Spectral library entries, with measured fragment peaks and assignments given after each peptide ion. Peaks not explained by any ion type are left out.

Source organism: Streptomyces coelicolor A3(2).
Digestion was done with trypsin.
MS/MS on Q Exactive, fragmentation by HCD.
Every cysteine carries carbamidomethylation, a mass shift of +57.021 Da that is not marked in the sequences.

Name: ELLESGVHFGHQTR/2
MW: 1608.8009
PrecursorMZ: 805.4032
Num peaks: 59
102.055 65 a1
110.071 590 imm(H)
158.091 55 y1-NH3
175.118 219 y1
195.086 64 internal GH
199.070 66 internal ES-H2O
199.179 68 internal LL-CO
215.137 999 a2
217.080 22 internal ES
225.122 162 b2-H2O
227.173 51 internal LL
237.133 56 internal VH
243.132 928 b2
256.090 50 internal ESG-H2O
257.138 80 internal HF-CO
266.122 29 internal HQ
274.103 42 internal ESG
276.166 130 y2
285.133 88 internal HF
294.151 23 internal GVH
312.152 25 internal LES-H2O
323.142 47 internal GHQ
330.162 59 internal LES
338.205 143 b3-H2O
342.153 81 internal HFG
356.215 136 b3
381.186 60 internal SGVH
386.214 21 y3-H2O
387.193 55 y3-NH3
404.220 151 y3
441.716 296 y7^2+
467.247 61 b4-H2O
479.212 51 internal HFGH
482.249 20 y8-H2O^2+
485.256 23 b4
491.252 29 y8^2+
519.760 55 y9^2+
541.280 156 y4
554.275 54 b5-H2O
563.277 190 y10^2+
581.272 60 y5-NH3
598.301 582 y5
601.311 18 a6
611.294 20 b6-H2O
618.789 69 y11-H2O^2+
627.796 74 y11^2+
629.308 24 b6
675.334 51 y12-H2O^2+
684.337 220 y12^2+
740.887 19 y13^2+
745.368 763 y6
796.399 224 parent-H2O^2+
882.426 735 y7
981.487 134 y8
1038.518 320 y9
1125.546 429 y10
1236.573 60 y11-H2O
1254.587 276 y11
1367.673 96 y12
Assignment confidence: confident

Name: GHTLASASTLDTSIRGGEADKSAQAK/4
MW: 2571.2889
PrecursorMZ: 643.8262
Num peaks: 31
101.071 77 imm(Q)
110.071 394 imm(H)
129.101 999 y1-H2O
130.085 96 y1-NH3
147.112 89 y1
167.092 297 a2
195.086 745 b2
201.121 60 y2-NH3
218.148 99 y2
244.128 43 y5-NH3^2+
278.121 77 b3-H2O
296.133 324 b3
329.178 81 y3-NH3
343.196 84 internal LASA
409.216 53 b4
417.242 73 y4
462.238 55 b5-H2O
480.254 55 b5
504.274 194 y5
549.274 165 b6-H2O
567.280 49 b6
620.309 161 b7-H2O
632.363 78 y6
638.322 67 b7
707.336 81 b8-H2O
709.364 55 y14^2+
759.890 179 y15^2+
817.401 323 y16^2+
873.946 69 y17^2+
967.977 51 y19^2+
1047.019 53 y21^2+
Assignment confidence: confident